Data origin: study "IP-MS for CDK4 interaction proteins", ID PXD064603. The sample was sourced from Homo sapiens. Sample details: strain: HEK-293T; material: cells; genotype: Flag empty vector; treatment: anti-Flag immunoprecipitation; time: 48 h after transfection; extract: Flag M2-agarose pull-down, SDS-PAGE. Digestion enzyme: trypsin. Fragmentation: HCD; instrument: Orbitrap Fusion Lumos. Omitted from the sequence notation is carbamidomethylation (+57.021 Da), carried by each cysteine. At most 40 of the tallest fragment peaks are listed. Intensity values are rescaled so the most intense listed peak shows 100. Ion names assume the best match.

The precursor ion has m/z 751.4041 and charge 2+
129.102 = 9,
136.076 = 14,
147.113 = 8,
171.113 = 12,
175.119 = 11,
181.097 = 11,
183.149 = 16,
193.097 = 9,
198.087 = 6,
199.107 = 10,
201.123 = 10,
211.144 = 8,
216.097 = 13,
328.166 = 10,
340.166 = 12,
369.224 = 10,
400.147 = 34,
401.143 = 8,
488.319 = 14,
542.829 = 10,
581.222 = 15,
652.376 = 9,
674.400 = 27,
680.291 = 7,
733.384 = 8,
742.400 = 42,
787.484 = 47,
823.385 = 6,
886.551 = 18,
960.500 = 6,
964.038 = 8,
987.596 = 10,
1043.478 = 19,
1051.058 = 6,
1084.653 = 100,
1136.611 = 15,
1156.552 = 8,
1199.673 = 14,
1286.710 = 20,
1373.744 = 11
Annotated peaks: 175.12 = y1 +R, 488.32 = y4 +SLI, 674.40 = y5 +W, 787.48 = y6 +L, 886.55 = y7 +V, 987.60 = y8 +T, 1084.65 = y9 +P, 542.83 = y9^2, 1199.67 = y10 +D, 1286.71 = y11 +S, 1373.74 = y12 +S, 216.10 = b2 +QS, 198.09 = b2-18, 400.15 = b4-18, 742.40 = precursor-18^2, 171.11 = int. PT-28, 181.10 = int. PT-18, 199.11 = int. PT, 201.12 = int. TV
Ranking:
1) QSSDPTVLWSLIR - 0.99
Modified residues: none; Elemental formula: C67H108N18O21; Calculated monoisotopic mass: 1500.7936 Da; Intensity explained: 67%; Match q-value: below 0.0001; Source protein: Pecanex-like protein 3 (PCNX3, Q9H6A9); Residues: 1002-1014; Protein's organism: Homo sapiens; Precursor neutral mass: 1500.794 Da; Residues whose order the peaks leave open: S10-I12